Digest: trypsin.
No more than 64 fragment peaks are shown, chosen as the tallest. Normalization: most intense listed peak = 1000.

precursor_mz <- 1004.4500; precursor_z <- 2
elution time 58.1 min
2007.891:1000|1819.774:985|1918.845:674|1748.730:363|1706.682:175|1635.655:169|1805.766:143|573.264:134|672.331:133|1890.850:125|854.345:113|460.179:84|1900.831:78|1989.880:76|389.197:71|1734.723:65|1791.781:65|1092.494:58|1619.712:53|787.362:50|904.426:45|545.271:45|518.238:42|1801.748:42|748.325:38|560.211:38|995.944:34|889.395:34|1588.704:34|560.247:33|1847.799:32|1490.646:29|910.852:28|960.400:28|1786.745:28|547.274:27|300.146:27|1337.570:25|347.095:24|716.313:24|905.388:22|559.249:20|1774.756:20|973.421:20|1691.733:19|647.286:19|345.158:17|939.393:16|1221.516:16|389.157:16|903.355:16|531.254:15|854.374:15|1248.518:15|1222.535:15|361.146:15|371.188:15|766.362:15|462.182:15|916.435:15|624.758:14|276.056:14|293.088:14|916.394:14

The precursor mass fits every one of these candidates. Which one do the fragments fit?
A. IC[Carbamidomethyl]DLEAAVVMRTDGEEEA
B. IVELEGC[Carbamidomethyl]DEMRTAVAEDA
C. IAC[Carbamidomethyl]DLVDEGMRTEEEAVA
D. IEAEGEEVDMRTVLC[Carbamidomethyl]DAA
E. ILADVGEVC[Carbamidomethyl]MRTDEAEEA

Option C.

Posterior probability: 0.99
Peak assignments: 345.158 = b3, 371.188 = y4-H2O, 389.197 = y4, 460.179 = b4, 518.238 = y5, 545.271 = a5, 573.264 = b5, 647.286 = y6, 672.331 = b6, 748.325 = y7, 766.362 = y14-NH3++, 787.362 = b7, 904.426 = y8, 916.394 = b8, 939.393 = y17-NH3++, 973.421 = b9, 995.944 = precursor-NH3++, 1092.494 = y10, 1221.516 = y11, 1490.646 = b13, 1619.712 = b14, 1748.730 = b15, 1791.781 = a16, 1801.748 = b16-H2O, 1805.766 = y16-H2O, 1819.774 = b16, 1890.850 = a17, 1900.831 = b17-H2O, 1918.845 = b17, 2007.891 = precursor